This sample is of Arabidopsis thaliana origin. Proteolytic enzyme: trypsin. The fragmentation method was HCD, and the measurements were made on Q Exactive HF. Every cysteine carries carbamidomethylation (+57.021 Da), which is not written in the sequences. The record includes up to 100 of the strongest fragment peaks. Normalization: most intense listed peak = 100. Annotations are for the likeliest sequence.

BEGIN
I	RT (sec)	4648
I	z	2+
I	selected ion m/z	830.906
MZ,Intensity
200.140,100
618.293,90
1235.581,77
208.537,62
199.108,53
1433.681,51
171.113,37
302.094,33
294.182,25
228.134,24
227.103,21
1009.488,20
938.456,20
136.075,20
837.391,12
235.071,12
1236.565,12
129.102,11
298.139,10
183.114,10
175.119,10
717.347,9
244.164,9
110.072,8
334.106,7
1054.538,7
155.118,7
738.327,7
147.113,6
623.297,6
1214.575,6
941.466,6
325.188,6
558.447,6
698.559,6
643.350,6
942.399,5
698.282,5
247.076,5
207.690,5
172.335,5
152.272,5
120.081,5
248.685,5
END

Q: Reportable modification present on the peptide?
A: Nope.

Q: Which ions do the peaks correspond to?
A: a2 200.140; y11²⁺ 618.293; y11 1235.581; internal-PT 199.108; y13 1433.681; internal-PT-CO 171.113; y2 294.182; b2 228.134; internal-PE 227.103; y9 1009.488; y8 938.456; y7 837.391; y1-H2O 129.102; internal-PEA 298.139; y13²⁺ 717.347; y6 738.327; y1 147.113; y5 623.297; b3 325.188; F immonium 120.081

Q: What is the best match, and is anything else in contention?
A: NIPTPEATVDDVDFK
Chance of being right: 99%

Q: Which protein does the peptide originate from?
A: Desiccation-related protein At2g46140 (At2g46140, O82355), residues 33 to 47; number of other genes with the same peptide: 1.

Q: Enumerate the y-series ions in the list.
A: y1, y2, y5, y6, y7, y8, y9, y11 and y13.